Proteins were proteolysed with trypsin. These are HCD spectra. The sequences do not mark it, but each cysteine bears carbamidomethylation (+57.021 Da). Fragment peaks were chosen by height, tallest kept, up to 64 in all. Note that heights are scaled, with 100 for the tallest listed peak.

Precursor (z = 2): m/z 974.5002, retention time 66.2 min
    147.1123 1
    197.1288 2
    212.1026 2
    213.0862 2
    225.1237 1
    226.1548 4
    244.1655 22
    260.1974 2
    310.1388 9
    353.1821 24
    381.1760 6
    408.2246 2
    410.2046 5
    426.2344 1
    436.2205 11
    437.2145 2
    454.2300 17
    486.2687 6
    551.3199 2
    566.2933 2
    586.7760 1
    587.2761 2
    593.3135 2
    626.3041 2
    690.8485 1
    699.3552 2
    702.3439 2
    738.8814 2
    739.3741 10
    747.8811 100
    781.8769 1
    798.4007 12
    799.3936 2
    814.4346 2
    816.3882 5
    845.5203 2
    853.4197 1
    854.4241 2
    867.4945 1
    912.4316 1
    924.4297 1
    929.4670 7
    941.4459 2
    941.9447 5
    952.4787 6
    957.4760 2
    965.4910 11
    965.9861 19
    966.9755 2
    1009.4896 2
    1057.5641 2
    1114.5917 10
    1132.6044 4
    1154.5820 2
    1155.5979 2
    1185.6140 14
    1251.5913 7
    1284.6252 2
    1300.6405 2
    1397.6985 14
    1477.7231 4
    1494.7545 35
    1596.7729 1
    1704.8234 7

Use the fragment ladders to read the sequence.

The precursor appears at m/z 974.5002 with charge 2+; its neutral mass is 1946.986 Da.

y ladder (C-terminus first), start = water + proton (19.018):
y1 147.1123: +128.0945 = K
y2 244.1655: +97.0532 = P
y4 486.2687: +242.1032 = possibly N + Q
y6 702.3439: +216.0752 = possibly D + T, or E + S
y7 816.3882: +114.0443 = N
y8 929.4670: +113.0788 = L/I
y9 1057.5641: +128.0971 = K
y10 1114.5917: +57.0276 = G
y11 1185.6140: +71.0223 = A
y12 1300.6405: +115.0265 = D
y13 1397.6985: +97.0580 = P
y14 1494.7545: +97.0560 = P
Final y -> MH+: 453.24 = a stretch that the mass alone does not identify

b ladder (N-terminus first), start = proton (1.007):
b(n) 225.1237: +224.1164 = a stretch that the mass alone does not identify
b(n) 353.1821: +128.0584 = Q
b(n) 454.2300: +101.0479 = T
b(n) 1132.6044: +678.3744 = a stretch that the mass alone does not identify
b(n) 1704.8234: +572.2190 = a stretch that the mass alone does not identify
The whole peptide (MH+ - H2O) lies 225.16 above the last b ion, matching possibly K + P

So far the sequence reads <224.1164>QTPPDAGKLN<216.0752><242.1032>PK, with masses in place of the unread parts. Mass does not tell L from I, so L stands for either.

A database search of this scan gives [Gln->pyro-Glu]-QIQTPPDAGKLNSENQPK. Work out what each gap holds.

The gap of 224.1164 is [Gln->pyro-Glu]-QI, calculated 224.116.
The gap of 216.0752 is SE, calculated 216.075.
The gap of 242.1032 is NQ, calculated 242.102.
Peptide mass: 1946.970 Da (calculated).

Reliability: 99%
Fragment matches:
147.1123 y1
197.1288 a2
213.0862 PD internal
225.1237 b2
226.1548 y2-18
244.1655 y2
310.1388 PPD internal
353.1821 b3
381.1760 PPDA internal
426.2344 a4
436.2205 b4-18
454.2300 b4
486.2687 y4
566.2933 PPDAGK internal
593.3135 y11(2+)
690.8485 y13-17(2+)
699.3552 y13(2+)
702.3439 y6
738.8814 y14-18(2+)
739.3741 y14-17(2+)
747.8811 y14(2+)
798.4007 y15(2+)
816.3882 y7
853.4197 y16-18(2+)
912.4316 y8-17
929.4670 y8
965.4910 precursor-18(2+)
965.9861 precursor-17(2+)
1057.5641 y9
1114.5917 y10
1132.6044 b11
1185.6140 y11
1300.6405 y12
1397.6985 y13
1477.7231 y14-17
1494.7545 y14
1704.8234 b16